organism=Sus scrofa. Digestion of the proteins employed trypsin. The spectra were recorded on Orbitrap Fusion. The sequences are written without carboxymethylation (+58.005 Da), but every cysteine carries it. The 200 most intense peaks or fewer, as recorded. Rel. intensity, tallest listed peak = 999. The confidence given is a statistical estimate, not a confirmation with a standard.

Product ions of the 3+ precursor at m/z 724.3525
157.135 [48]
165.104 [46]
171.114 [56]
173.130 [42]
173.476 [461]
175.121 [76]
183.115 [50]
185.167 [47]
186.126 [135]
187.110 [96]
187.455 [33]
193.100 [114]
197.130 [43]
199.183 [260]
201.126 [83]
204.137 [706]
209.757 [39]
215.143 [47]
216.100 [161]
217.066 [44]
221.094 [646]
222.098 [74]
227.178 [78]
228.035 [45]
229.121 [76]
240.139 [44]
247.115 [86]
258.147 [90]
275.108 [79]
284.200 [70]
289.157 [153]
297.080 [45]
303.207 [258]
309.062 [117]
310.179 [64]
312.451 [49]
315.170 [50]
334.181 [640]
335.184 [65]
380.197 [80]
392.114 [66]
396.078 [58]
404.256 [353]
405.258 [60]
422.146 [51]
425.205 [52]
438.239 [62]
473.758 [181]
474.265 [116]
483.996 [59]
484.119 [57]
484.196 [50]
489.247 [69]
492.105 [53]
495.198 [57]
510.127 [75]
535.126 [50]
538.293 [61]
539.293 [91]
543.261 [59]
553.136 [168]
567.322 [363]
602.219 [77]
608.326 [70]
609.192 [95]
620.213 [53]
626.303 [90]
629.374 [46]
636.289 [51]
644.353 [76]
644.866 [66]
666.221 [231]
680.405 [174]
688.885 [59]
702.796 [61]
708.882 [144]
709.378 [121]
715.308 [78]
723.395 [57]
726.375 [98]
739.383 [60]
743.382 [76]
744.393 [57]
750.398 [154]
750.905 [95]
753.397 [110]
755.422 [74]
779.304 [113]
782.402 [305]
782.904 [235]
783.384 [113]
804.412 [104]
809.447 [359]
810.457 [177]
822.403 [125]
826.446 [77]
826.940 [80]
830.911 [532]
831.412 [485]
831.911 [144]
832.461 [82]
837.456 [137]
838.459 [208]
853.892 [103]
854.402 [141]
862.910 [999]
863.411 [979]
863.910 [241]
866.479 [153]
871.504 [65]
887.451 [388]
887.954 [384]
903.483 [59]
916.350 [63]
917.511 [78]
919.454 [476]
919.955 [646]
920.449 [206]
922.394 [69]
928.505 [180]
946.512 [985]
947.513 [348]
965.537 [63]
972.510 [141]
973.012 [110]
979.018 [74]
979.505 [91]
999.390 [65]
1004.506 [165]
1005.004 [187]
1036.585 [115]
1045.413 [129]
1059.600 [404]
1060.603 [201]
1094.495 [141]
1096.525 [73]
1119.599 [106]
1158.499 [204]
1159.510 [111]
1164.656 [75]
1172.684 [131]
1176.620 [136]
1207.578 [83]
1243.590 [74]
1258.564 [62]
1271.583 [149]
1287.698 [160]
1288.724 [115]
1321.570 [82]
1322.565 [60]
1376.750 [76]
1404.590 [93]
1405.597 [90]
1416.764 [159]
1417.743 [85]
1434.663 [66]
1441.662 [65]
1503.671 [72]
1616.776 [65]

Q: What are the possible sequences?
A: YGIICM(ox)EDLIHEIYTVGK (0.99)

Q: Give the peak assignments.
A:
* 204.14 = y2
* 303.21 = y3
* 404.26 = y4
* 567.32 = y5
* 680.41 = y6
* 809.45 = y7
* 946.51 = y8
* 473.76 = y8++
* 1059.60 = y9
* 1172.68 = y10
* 1287.70 = y11
* 644.35 = y11++
* 1416.76 = y12
* 708.88 = y12++
* 782.40 = y13++
* 862.91 = y14++
* 919.45 = y15++
* 1004.51 = y17++
* 221.09 = b2
* 334.18 = b3
* 999.39 = b8
* 186.13 = y2-H2O
* 187.11 = y2-NH3
* 928.51 = y8-H2O
* 750.40 = y13-CH4SO++
* 830.91 = y14-CH4SO++
* 853.89 = y14-H2O++
* 854.40 = y14-NH3++
* 887.45 = y15-CH4SO++
* 972.51 = y17-CH4SO++
* 193.10 = a2
* 171.11 = int. GI
* 173.13 = int. TV-CO
* 183.12 = int. TV-H2O
* 199.18 = int. II-CO
* 201.13 = int. TV
* 227.18 = int. II
* 229.12 = int. DL
* 240.14 = int. TVG-H2O
* 247.12 = int. IC-CO
* 258.15 = int. TVG
* 275.11 = int. IC
* 284.20 = int. GII
* 309.06 = int. CM(ox)
* 380.20 = int. IHE
* 422.15 = int. ICM(ox)
* 543.26 = int. HEIY
* 553.14 = int. CM(ox)ED
* 222.10 = b2 isotope
* 335.18 = b3 isotope
* 405.26 = y4 isotope
* 474.27 = y8++ isotope
* 709.38 = y12++ isotope
* 750.91 = y13-CH4SO++ isotope
* 782.90 = y13++ isotope
* 810.46 = y7 isotope
* 831.41 = y14-CH4SO++ isotope
* 831.91 = y14-CH4SO++ 2nd isotope
* 863.41 = y14++ isotope
* 863.91 = y14++ 2nd isotope
* 887.95 = y15-CH4SO++ isotope
* 919.96 = y15++ isotope
* 920.45 = y15++ 2nd isotope
* 947.51 = y8 isotope
* 973.01 = y17-CH4SO++ isotope
* 1005.00 = y17++ isotope
* 1060.60 = y9 isotope

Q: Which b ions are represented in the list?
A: b2, b3 and b8.